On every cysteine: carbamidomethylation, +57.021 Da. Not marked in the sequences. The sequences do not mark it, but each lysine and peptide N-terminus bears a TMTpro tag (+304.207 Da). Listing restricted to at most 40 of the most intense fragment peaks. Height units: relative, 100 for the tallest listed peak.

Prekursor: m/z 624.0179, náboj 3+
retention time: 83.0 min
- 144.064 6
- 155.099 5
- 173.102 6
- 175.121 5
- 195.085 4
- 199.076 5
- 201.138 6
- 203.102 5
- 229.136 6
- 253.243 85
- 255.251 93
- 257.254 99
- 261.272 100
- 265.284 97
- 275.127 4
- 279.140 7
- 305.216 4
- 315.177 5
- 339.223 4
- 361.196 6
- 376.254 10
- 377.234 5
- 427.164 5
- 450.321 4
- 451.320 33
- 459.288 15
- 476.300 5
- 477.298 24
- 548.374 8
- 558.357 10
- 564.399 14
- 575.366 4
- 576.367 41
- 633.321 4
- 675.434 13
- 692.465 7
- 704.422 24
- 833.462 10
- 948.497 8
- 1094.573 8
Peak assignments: 305.216: intact tag; 376.254: b1; 451.320: y1; 459.288: b2-H2O; 477.298: b2; 548.374: a3; 558.357: b3-H2O; 564.399: y2; 576.367: b3; 675.434: y3-NH3; 692.465: y3; 704.422: b4; 833.462: b5; 948.497: b6
Top candidate: ATVQEDTEQLK
P(correct): 99%
Molecular formula: C68[13C]14H138N16[15N]4O28
Monoisotopic mass: 1869.0341 Da
Explained intensity: 27%
Backbone bonds with an ion: 9 of 10
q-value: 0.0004
Protein: Activity-dependent neuroprotector homeobox protein (Adnp, G3HEU6)
Position in protein: 1017-1027
Taxon: Cricetulus griseus
Measured neutral mass: 1869.032 Da

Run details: Source organism: Cricetulus griseus. The sample: run type: fraction series; strain: CHO-K1 GS; material: cells; extract: tryptic peptides, high pH reversed-phase fraction; fraction: fraction 1. Enzyme used for proteolysis: trypsin. These spectra were measured on timsTOF Pro.